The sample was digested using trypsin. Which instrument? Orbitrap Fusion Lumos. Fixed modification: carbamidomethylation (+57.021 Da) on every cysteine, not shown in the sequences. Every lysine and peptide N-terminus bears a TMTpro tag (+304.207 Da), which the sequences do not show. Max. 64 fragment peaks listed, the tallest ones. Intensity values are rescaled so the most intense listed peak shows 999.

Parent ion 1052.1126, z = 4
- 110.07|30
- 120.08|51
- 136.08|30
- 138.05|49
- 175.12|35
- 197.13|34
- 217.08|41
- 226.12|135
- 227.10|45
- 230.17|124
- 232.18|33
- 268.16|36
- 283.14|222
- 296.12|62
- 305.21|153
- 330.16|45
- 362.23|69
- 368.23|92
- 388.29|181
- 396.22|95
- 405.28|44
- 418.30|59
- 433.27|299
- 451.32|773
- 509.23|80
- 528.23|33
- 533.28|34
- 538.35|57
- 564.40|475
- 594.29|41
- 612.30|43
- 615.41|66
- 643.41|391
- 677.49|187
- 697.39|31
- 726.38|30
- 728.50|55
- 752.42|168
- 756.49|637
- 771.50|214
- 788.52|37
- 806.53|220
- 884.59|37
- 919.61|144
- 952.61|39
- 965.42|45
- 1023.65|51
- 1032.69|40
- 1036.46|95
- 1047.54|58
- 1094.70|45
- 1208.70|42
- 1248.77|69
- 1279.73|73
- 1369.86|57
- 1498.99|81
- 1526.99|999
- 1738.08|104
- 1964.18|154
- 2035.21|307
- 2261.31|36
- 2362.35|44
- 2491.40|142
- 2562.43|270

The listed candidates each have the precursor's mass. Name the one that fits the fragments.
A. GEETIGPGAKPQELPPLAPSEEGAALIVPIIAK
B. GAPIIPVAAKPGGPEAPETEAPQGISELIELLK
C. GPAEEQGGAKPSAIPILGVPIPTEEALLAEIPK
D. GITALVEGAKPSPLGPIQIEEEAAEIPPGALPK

B, namely GAPIIPVAAKPGGPEAPETEAPQGISELIELLK.

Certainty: 0.99
Identified fragments: 1526.99 b10, 451.32 y1, 756.49 b5, 564.40 y2, 643.41 b4, 2035.21 b16, 433.27 b2, 2562.43 b21, 283.14 int(PQG), 806.53 y4, 771.50 int(PVAAK), 677.49 y3, 1964.18 b15, 305.21 intact tag, 919.61 y5, 2491.40 b20, 226.12 int(PQ), 1738.08 b13, 396.22 int(PQGI), 1498.99 a10, 509.23 int(PGGPEA), 362.23 b1, 1248.77 y8, 615.41 a4, 728.50 a5, 1023.65 b8, 330.16 int(ISE), 227.10 int(PE), 2362.35 b19, 405.28 a2, 612.30 int(PQGISE), 217.08 int(SE), 1032.69 y6, 952.61 b7, 788.52 y4-H2O, 268.16 int(PVA), 2261.31 b18, 197.13 int(PV), 528.23 int(PETEA)